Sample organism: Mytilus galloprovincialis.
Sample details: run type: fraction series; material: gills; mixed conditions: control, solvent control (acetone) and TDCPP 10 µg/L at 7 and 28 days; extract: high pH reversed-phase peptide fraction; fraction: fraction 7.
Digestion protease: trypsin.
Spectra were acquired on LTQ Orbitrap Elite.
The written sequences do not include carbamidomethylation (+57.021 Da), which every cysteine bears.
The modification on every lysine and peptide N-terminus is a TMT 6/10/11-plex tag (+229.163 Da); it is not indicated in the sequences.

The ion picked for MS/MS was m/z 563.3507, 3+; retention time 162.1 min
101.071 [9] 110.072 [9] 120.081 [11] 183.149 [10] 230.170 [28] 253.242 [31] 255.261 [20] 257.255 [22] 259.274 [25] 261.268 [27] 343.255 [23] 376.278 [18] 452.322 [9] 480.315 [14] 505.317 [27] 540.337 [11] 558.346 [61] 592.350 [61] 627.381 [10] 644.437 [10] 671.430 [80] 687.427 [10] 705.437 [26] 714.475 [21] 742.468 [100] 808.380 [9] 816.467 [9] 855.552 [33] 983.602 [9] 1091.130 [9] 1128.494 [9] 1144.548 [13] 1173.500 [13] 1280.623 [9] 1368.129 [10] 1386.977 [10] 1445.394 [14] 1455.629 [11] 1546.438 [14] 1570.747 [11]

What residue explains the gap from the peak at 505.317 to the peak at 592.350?
gap=87.033; residue=serine (S); residue mass=87.032

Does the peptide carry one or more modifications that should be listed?
No modification to report.

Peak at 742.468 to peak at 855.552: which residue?
The gap amounts to 113.084; the matching residue is leucine or isoleucine (L/I) at residue mass 113.084.

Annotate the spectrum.
376.278 (y1 +K), 505.317 (y2 +E), 592.350 (y3 +S), 705.437 (y4 +L), 343.255 (b1 +L), 558.346 (b3 +QS), 671.430 (b4 +L), 742.468 (b5 +A), 855.552 (b6 +L), 983.602 (b7 +Q), 687.427 (y4-H2O), 816.467 (y5-NH3), 540.337 (b3-H2O), 714.475 (a5), 101.071 (Q immonium), 230.170 (tag ion)

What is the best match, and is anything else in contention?
* LQSLALQLSEK | 99%

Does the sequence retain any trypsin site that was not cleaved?
It has none.